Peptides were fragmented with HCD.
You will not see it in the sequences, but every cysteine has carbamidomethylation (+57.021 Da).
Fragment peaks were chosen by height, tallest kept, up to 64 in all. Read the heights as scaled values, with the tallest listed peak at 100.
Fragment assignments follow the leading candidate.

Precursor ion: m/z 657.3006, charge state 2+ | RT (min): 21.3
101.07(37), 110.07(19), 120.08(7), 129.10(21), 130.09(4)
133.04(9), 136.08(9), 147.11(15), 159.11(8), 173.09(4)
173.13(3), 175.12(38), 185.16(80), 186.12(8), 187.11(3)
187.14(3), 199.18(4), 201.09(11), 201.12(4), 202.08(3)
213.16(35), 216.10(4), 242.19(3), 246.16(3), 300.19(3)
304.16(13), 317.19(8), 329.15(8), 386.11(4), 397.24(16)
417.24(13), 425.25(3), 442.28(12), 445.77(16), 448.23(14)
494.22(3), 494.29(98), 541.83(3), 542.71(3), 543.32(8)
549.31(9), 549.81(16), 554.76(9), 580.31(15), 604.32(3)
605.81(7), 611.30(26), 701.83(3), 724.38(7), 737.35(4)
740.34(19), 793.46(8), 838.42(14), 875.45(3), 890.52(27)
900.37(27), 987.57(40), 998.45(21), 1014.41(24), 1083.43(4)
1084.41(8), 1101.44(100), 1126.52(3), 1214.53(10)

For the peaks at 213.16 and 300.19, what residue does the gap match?
Spacing 87.03 -> serine (S), residue mass 87.03.

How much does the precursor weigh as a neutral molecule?
1312.587 Da, found by subtracting 1.00728 from the m/z and multiplying the difference by 2.

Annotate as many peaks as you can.
175.12 -> y1 +R; 304.16 -> y2 +E; 417.24 -> y3 +L; 580.31 -> y4 +Y; 740.34 -> y5 +C; 900.37 -> y6 +C; 1014.41 -> y7 +N; 1101.44 -> y8 +S; 1214.53 -> y9 +L; 213.16 -> b2 +VL; 300.19 -> b3 +S; 1083.43 -> y8-H2O; 1084.41 -> y8-NH3; 542.71 -> y8-NH3 2+; 185.16 -> a2; 173.13 -> int. LS-CO; 201.12 -> int. LS; 202.08 -> int. SN; 133.04 -> imm(C(cam)); 136.08 -> imm(Y)

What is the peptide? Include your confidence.
VLSNCCYLER
Certainty: 99%
Also possible: nothing close

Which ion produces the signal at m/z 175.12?
Ion: y1. m/z: 175.12. Corresponds to the last residue (R), charge 1+.

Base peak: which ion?
m/z 1101.44, ion y8, the last 8 residues (SNCCYLER), charge 1+.

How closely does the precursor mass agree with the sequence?
A theoretical m/z of 657.3025 puts the error at -2.8 ppm.

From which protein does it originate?
Exocyst complex component 2 (EXOC2, Q96KP1), residues 714 to 723.